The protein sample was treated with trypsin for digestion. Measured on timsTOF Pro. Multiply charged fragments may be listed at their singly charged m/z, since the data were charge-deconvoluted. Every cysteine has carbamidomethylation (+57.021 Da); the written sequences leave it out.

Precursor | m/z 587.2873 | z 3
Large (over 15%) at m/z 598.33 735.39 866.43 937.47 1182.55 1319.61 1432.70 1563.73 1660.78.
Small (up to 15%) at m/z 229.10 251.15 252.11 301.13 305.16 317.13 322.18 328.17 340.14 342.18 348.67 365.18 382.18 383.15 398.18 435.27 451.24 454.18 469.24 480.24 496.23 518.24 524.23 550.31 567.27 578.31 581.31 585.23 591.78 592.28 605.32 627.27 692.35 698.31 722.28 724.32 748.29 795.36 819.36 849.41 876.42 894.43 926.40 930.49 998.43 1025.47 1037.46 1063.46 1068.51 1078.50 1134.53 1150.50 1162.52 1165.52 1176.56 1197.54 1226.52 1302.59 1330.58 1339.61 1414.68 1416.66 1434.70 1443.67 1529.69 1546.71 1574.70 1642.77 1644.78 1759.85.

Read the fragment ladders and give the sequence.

The precursor is at m/z 587.2873, its charge is 3+, and its neutral mass is 1758.840 Da.

Take water plus a proton (19.018) as the start and read the y series from the C-terminus:
y2 322.18: +303.16 = maybe F + R; order not shown
y3 435.27: +113.09 = L/I
y4 598.33: +163.06 = Y
y5 735.39: +137.06 = H
y6 866.43: +131.04 = M
y7 937.47: +71.04 = A
y8 1068.51: +131.04 = M
y9 1182.55: +114.04 = N
y10 1319.61: +137.06 = H
y11 1432.70: +113.09 = L/I
y12 1563.73: +131.03 = M
y13 1660.78: +97.05 = P
Gap from the last y ion to MH+: 99.07 = V

b ladder, read from the N-terminal end, beginning with a proton (1.007):
b(n) 328.17: +327.16 = an unresolved gap
b(n) 578.31: +250.14 = maybe H + L/I; order not shown
b(n) 692.35: +114.04 = N
b(n) 894.43: +202.08 = maybe A + M, or T + T; order not shown
b(n) 1025.47: +131.04 = M
b(n) 1162.52: +137.05 = H

The steps fix VPMLHNMAMHYL[303.16 Da], where a mass stands for residues that they leave open. L is written for L/I.

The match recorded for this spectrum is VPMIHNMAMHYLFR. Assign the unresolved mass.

303.16 = FR (calculated 303.170)
Its calculated mass is 1758.852 Da, and the precursor gives 1758.840.

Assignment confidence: 99%
Peak identities: 251.15 internal-IH, 301.13 internal-HY, 305.16 y2-NH3, 317.13 internal-NMA, 322.18 y2, 328.17 b3, 340.14 internal-AMH, 342.18 internal-PMI, 383.15 internal-HNM, 435.27 y3, 454.18 internal-HNMA, 469.24 y7^2, 496.23 internal-MIHN, 550.31 a5, 578.31 b5, 581.31 y4-NH3, 591.78 y9^2, 598.33 y4, 692.35 b6, 724.32 internal-PMIHNM, 735.39 y5, 849.41 y6-NH3, 866.43 y6, 876.42 b8-H2O, 894.43 b8, 937.47 y7, 1025.47 b9, 1068.51 y8, 1134.53 a10, 1162.52 b10, 1165.52 y9-NH3, 1182.55 y9, 1302.59 y10-NH3, 1319.61 y10, 1432.70 y11, 1546.71 y12-NH3, 1563.73 y12, 1660.78 y13, 1759.85 precursor